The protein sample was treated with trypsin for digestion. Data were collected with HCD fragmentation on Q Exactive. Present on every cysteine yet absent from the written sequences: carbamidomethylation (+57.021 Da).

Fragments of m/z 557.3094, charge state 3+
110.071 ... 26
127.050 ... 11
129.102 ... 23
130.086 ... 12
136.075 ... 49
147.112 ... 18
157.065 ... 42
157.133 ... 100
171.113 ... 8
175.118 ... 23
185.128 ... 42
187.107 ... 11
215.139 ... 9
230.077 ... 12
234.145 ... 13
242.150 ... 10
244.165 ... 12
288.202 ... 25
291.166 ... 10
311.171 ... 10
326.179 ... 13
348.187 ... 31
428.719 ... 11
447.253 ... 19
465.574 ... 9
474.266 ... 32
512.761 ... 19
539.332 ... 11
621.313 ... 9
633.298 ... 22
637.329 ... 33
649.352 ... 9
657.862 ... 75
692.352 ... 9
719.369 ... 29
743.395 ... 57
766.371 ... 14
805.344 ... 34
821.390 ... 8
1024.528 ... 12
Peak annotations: 147.112 -> y1 +K, 234.145 -> y2 +S, 291.166 -> y3 +G, 348.187 -> y4 +G, 447.253 -> y5 +V, 657.862 -> y13(2+), 743.395 -> y15(2+) +GN, 185.128 -> b2 +AL, 242.150 -> b3 +G, 129.102 -> y1-18, 130.086 -> y1-17, 649.352 -> y13-17(2+), 157.133 -> a2, 171.113 -> internal-LG
Proposed peptides:
* ALGNPARP[Oxidation]M[Oxidation]VAIVGGSK - very weak, 35%
* ALGNP[Oxidation]ARPM[Oxidation]VAIVGGSK - very weak, 35%